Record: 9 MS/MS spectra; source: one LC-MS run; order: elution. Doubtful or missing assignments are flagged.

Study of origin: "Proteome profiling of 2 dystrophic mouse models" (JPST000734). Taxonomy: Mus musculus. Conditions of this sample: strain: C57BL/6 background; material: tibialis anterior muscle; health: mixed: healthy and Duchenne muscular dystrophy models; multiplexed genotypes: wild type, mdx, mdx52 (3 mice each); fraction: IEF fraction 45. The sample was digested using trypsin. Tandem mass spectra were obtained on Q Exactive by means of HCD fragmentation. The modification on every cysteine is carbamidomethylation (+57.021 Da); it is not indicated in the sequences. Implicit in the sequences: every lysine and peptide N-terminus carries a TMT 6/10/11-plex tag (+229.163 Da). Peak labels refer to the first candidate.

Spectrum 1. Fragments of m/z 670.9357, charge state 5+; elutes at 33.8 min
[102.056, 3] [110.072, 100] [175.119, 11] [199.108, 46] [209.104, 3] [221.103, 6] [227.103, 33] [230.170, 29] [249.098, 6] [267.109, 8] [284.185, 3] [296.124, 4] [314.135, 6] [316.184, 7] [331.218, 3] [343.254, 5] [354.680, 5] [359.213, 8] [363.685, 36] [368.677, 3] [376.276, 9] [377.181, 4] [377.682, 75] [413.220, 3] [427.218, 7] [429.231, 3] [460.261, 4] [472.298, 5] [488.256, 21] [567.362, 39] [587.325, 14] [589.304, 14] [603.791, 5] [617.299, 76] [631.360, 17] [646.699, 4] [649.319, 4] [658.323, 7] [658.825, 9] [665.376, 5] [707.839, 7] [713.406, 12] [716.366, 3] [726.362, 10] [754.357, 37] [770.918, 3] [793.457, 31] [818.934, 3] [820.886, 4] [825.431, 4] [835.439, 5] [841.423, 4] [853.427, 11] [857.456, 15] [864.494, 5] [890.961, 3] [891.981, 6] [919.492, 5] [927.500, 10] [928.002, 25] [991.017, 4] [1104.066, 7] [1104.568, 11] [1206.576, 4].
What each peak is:
m/z 175.12: y1 +R
m/z 631.36: y5
m/z 316.18: y5²⁺
m/z 857.46: y7 +PE
m/z 429.23: y7²⁺
m/z 359.21: b1 +E
m/z 488.26: b2 +E
m/z 617.30: b3 +E
m/z 754.36: b4 +H
m/z 377.68: b4²⁺
m/z 853.43: b5 +V
m/z 427.22: b5²⁺
m/z 567.36: y5-CH4SO
m/z 284.19: y5-CH4SO²⁺
m/z 793.46: y7-CH4SO
m/z 864.49: y8-CH4SO
m/z 368.68: b4-H2O²⁺
m/z 331.22: a1
m/z 460.26: a2
m/z 589.30: a3
m/z 726.36: a4
m/z 825.43: a5
m/z 199.11: PE-CO internal
m/z 209.10: HA internal
m/z 227.10: PE internal
m/z 249.10: EH-H2O internal
m/z 267.11: EH internal
m/z 296.12: PES-H2O internal
m/z 314.14: PES internal
m/z 102.06: imm. E
m/z 110.07: imm. H
m/z 230.17: whole tag
ID: EEEHVPEPESIVHREEEHAPEPM[Oxidation]VLR with an M+1 precursor
Assignment confidence: 0.80
Not ruled out: EEEHVPEPESIVHREEEHAPEP[Oxidation]MVLR with an M+1 precursor (confidence 0.05)

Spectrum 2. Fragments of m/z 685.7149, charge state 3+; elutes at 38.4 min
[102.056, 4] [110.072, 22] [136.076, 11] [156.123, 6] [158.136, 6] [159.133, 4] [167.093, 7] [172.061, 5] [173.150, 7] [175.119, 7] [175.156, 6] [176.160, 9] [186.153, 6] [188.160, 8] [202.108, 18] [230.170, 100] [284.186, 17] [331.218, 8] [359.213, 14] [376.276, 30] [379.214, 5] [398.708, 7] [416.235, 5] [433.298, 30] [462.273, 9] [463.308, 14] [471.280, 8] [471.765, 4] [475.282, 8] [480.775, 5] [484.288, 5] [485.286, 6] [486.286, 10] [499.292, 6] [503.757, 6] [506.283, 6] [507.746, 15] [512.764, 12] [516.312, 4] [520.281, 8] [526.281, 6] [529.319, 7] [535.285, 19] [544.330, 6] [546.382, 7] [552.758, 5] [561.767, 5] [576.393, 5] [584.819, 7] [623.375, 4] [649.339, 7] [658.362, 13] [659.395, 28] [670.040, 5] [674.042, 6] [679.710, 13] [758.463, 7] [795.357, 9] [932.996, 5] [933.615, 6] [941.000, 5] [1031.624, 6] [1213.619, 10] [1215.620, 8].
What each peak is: no ion series assigned
ID: not identified

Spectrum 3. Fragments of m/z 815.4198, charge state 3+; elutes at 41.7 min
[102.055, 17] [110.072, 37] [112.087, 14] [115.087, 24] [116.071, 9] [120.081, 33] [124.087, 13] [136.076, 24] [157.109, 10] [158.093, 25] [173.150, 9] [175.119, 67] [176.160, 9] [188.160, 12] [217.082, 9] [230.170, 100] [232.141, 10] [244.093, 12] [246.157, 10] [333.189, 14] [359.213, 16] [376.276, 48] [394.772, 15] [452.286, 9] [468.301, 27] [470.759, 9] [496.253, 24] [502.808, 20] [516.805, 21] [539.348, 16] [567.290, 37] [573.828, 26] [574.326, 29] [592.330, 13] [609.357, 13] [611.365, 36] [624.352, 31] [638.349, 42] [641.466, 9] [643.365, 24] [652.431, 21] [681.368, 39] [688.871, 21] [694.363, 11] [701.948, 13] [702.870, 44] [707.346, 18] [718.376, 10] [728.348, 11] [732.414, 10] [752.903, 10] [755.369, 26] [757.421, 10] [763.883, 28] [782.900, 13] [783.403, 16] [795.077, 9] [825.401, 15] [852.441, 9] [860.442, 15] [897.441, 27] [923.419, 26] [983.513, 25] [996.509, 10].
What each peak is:
m/z 175.12: y1 +R
m/z 232.14: y2 +G
m/z 333.19: y3 +T
m/z 496.25: y4 +Y
m/z 567.29: y5 +A
m/z 452.29: b6²⁺
m/z 516.81: b7²⁺ +E
m/z 573.83: b8²⁺ +N
m/z 638.35: b9²⁺ +E
m/z 702.87: b10²⁺ +E
m/z 860.44: b13²⁺ +VTD
m/z 157.11: y1-H2O
m/z 158.09: y1-NH3
m/z 539.35: b3-NH3
m/z 652.43: b4-NH3
m/z 694.36: b10-NH3²⁺
m/z 102.06: imm. E
m/z 112.09: imm. R-NH3
m/z 120.08: imm. F
m/z 136.08: imm. Y
m/z 230.17: whole tag
m/z 574.33: b8²⁺ 13C
ID: RIGIFSENEEVTDRAYTGR with an M+2 precursor
Assignment confidence: 0.85
Not ruled out: something else (confidence 0.15)
Bond coverage: 11 of 18

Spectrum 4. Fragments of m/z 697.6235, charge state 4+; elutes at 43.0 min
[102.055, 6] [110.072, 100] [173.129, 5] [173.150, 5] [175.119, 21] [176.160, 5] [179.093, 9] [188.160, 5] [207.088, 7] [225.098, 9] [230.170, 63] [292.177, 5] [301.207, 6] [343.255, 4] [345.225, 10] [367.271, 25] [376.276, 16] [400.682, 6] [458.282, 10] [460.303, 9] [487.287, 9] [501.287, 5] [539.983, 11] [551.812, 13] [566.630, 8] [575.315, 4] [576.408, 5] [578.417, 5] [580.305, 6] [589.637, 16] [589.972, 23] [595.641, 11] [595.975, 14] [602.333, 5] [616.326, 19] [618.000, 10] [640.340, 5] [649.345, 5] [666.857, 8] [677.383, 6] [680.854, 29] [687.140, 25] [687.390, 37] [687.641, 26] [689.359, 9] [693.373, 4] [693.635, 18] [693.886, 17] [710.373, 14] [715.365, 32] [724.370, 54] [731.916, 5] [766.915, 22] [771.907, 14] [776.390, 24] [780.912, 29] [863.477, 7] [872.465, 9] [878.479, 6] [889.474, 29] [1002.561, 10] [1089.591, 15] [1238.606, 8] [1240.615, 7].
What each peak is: no ion series assigned
ID: no confident match

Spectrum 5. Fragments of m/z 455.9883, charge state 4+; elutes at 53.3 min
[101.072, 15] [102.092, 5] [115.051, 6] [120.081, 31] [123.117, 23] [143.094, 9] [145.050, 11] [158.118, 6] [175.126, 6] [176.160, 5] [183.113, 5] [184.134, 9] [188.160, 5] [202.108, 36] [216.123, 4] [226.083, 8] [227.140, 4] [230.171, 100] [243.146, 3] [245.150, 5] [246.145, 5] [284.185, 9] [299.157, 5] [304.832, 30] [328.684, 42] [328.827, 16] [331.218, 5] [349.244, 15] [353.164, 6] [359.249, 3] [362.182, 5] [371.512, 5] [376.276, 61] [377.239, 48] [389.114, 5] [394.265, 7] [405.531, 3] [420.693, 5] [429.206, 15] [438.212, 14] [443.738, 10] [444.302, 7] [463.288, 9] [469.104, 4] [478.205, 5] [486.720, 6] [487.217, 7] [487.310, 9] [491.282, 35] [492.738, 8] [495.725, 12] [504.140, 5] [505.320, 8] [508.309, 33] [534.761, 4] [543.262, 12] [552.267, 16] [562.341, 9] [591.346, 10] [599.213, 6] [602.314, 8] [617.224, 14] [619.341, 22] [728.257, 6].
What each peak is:
m/z 376.28: y1 +K
m/z 505.32: y2 +E
m/z 562.34: y3 +G
m/z 495.73: y6²⁺ +D[Cation:Ca]QF
m/z 552.27: y7²⁺ +L
m/z 377.24: b1 +F
m/z 491.28: b2 +N
m/z 619.34: b3 +Q
m/z 359.25: y1-NH3
m/z 487.31: y2-H2O
m/z 486.72: y6-H2O²⁺
m/z 487.22: y6-NH3²⁺
m/z 543.26: y7-H2O²⁺
m/z 602.31: b3-NH3
m/z 349.24: a1
m/z 463.29: a2
m/z 591.35: a3
m/z 101.07: imm. Q
m/z 120.08: imm. F
m/z 230.17: whole tag
ID: FNQVLDQFGEK, carrying a calcium ion in place of two protons (+37.947 Da) at an undetermined site
Assignment confidence: 0.90

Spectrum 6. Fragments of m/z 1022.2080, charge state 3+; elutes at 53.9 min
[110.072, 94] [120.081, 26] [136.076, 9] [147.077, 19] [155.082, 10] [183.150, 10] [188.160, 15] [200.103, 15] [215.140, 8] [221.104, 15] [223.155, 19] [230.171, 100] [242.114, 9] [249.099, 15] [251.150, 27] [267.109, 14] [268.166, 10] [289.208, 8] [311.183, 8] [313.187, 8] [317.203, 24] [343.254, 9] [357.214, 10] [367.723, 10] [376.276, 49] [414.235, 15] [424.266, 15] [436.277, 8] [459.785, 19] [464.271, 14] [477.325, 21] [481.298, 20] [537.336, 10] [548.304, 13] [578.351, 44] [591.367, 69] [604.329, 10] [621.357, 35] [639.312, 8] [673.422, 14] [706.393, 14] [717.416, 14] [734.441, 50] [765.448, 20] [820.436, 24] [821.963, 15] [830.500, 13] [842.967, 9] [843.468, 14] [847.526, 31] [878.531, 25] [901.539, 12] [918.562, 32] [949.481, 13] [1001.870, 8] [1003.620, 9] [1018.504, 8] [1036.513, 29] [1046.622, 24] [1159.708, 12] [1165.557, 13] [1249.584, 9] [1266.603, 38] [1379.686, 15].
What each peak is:
m/z 376.28: y1 +K
m/z 477.33: y2 +T
m/z 591.37: y3 +N
m/z 706.39: y4 +D
m/z 820.44: y5 +N
m/z 949.48: y6 +E
m/z 1036.51: y7 +S
m/z 1165.56: y8 +E
m/z 1266.60: y9 +T
m/z 1379.69: y10 +L
m/z 317.20: b1 +S
m/z 464.27: b2 +F
m/z 1046.62: b7
m/z 1159.71: b8 +I
m/z 842.97: b13²⁺
m/z 1018.50: y7-H2O
m/z 1249.58: y9-NH3
m/z 289.21: a1
m/z 436.28: a2
m/z 110.07: imm. H
m/z 120.08: imm. F
m/z 230.17: whole tag
m/z 843.47: b13²⁺ 13C
ID: SFRILAQ[Deamidated]ITGTEHLTESENDNTK with an M+1 precursor
Assignment confidence: 0.90
Bond coverage: 14 of 22

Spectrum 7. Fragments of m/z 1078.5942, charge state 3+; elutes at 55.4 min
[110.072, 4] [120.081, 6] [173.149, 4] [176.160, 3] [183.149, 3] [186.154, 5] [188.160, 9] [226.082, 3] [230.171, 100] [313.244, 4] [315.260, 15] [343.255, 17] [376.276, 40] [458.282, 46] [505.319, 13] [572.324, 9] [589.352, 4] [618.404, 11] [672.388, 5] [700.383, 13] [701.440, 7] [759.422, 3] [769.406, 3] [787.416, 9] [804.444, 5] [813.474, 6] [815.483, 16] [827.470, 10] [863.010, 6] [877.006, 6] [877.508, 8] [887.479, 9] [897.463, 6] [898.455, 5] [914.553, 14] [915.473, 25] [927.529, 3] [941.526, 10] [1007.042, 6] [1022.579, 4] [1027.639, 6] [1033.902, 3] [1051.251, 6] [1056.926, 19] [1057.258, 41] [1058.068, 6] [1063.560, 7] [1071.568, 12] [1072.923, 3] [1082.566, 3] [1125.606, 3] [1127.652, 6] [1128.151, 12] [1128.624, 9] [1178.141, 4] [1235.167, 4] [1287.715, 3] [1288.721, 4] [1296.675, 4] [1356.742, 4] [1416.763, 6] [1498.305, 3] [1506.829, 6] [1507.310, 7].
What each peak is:
m/z 376.28: y1 +K
m/z 505.32: y2 +E
m/z 618.40: y3 +L
m/z 343.26: b1 +I
m/z 458.28: b2 +D
m/z 572.32: b3 +N
m/z 700.38: b4 +Q
m/z 787.42: b5 +S
m/z 915.47: b6 +Q
m/z 1125.61: b8 +PL
m/z 1296.68: b10 +GN
m/z 827.47: b11²⁺ +K
m/z 877.01: b12²⁺ +V
m/z 941.53: b13²⁺ +E
m/z 1007.04: b14²⁺ +M
m/z 1071.57: b15²⁺ +E
m/z 701.44: y4-CH4SO
m/z 815.48: y5-CH4SO
m/z 914.55: y6-CH4SO
m/z 1027.64: y7-CH4SO
m/z 1287.72: y9-CH4SO
m/z 1416.76: y10-CH4SO
m/z 769.41: b5-H2O
m/z 897.46: b6-H2O
m/z 898.46: b6-NH3
m/z 315.26: a1
m/z 672.39: a4
m/z 759.42: a5
m/z 887.48: a6
m/z 1056.93: precursor-CH4SO³⁺
m/z 230.17: whole tag
m/z 877.51: b12²⁺ 13C
m/z 1057.26: precursor-CH4SO³⁺ 13C
m/z 1288.72: y9-CH4SO 13C
ID: IDNQSQPLGNKVEMEIVNM[Oxidation]LEK with an M+1 precursor
Assignment confidence: 0.95
Bond coverage: 16 of 21

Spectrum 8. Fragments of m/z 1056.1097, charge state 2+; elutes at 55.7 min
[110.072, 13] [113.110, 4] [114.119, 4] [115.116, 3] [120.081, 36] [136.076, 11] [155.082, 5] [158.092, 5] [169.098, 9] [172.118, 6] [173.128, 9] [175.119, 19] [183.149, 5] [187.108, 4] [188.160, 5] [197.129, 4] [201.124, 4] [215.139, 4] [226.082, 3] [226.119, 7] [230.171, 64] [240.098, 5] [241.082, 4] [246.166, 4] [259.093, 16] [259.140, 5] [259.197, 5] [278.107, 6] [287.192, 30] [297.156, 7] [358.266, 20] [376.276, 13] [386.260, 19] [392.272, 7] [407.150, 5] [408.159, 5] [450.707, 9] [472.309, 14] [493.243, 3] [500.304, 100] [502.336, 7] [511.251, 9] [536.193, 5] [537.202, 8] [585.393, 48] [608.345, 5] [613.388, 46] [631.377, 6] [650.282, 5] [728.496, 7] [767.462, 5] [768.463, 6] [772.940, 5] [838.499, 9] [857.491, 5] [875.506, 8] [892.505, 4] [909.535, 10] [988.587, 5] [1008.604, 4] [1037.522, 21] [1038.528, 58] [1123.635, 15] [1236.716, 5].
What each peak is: no ion series assigned
ID: no peptide assigned

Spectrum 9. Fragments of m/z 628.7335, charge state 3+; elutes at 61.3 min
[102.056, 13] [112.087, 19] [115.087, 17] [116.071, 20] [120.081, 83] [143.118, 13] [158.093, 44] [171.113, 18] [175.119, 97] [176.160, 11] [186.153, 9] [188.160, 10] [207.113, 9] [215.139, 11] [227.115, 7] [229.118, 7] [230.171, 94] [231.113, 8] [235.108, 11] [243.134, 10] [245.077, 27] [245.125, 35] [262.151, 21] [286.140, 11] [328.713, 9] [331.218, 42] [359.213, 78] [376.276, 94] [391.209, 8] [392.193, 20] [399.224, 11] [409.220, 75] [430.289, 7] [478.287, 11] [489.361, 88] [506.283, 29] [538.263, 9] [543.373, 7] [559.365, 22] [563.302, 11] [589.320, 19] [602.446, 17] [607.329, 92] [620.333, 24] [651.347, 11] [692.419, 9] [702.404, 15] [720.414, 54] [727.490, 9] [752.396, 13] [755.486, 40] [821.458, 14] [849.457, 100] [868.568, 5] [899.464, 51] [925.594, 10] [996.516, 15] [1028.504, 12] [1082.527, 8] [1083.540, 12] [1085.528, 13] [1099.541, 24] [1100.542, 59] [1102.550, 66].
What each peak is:
m/z 376.28: y1 +K
m/z 489.36: y2 +L
m/z 602.45: y3 +L
m/z 430.29: b2 +IS
m/z 543.37: b3 +L
m/z 755.49: b5 +P[Oxidation]V
m/z 868.57: b6 +I
m/z 925.59: b7 +G
m/z 727.49: a5
m/z 102.06: imm. E
m/z 230.17: whole tag
ID: ISLP[Oxidation]VIGLDELLK
Assignment confidence: 0.35
Not ruled out: something else (confidence 0.65)